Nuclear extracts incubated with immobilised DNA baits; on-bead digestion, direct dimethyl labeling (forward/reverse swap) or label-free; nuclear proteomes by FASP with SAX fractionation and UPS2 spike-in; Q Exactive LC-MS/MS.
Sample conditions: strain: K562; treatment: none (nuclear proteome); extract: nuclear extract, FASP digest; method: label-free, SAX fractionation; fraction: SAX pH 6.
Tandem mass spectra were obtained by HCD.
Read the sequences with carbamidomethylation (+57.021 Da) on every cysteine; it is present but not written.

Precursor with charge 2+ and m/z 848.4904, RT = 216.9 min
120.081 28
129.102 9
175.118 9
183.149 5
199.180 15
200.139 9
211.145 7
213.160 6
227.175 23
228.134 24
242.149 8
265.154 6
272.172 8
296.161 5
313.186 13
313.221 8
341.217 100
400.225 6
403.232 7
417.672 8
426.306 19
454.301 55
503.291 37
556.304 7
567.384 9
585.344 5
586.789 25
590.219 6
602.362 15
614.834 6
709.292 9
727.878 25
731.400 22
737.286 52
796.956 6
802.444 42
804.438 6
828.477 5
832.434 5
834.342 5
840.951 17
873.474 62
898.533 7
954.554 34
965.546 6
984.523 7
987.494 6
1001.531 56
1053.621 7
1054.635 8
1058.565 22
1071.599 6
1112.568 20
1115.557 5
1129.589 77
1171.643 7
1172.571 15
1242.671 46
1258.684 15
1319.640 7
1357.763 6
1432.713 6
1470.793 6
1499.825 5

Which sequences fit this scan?
LINLLQQAAEVSQLR - confident

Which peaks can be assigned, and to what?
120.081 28 unassigned
129.102 9 unassigned
175.118 9 y1+
183.149 5 unassigned
199.180 15 a2+
200.139 9 internal IN-CO
211.145 7 unassigned
213.160 6 unassigned
227.175 23 b2+
228.134 24 internal IN
242.149 8 internal LQ
265.154 6 unassigned
272.172 8 unassigned
296.161 5 unassigned
313.186 13 unassigned
313.221 8 a3+
341.217 100 b3+
400.225 6 unassigned
403.232 7 unassigned
417.672 8 unassigned
426.306 19 a4+
454.301 55 b4+
503.291 37 y4+
556.304 7 unassigned
567.384 9 b5+
585.344 5 unassigned
586.789 25 unassigned
590.219 6 unassigned
602.362 15 y5+
614.834 6 unassigned
709.292 9 unassigned
727.878 25 unassigned
731.400 22 y6+
737.286 52 unassigned
796.956 6 unassigned
802.444 42 y7+
804.438 6 unassigned
828.477 5 unassigned
832.434 5 unassigned
834.342 5 unassigned
840.951 17 unassigned
873.474 62 y8+
898.533 7 unassigned
954.554 34 unassigned
965.546 6 unassigned
984.523 7 unassigned
987.494 6 unassigned
1001.531 56 y9+
1053.621 7 unassigned
1054.635 8 unassigned
1058.565 22 unassigned
1071.599 6 unassigned
1112.568 20 y10-NH3+
1115.557 5 unassigned
1129.589 77 y10+
1171.643 7 unassigned
1172.571 15 unassigned
1242.671 46 y11+
1258.684 15 unassigned
1319.640 7 unassigned
1357.763 6 unassigned
1432.713 6 unassigned
1470.793 6 unassigned
1499.825 5 unassigned

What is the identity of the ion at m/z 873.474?
m/z 873.474 represents y8+, namely the last 8 residues (AAEVSQLR), charge 1+.

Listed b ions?
b2, b3, b4 and b5.

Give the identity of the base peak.
At m/z 341.217: b3+, corresponding to the first 3 residues (LIN), charge 1+.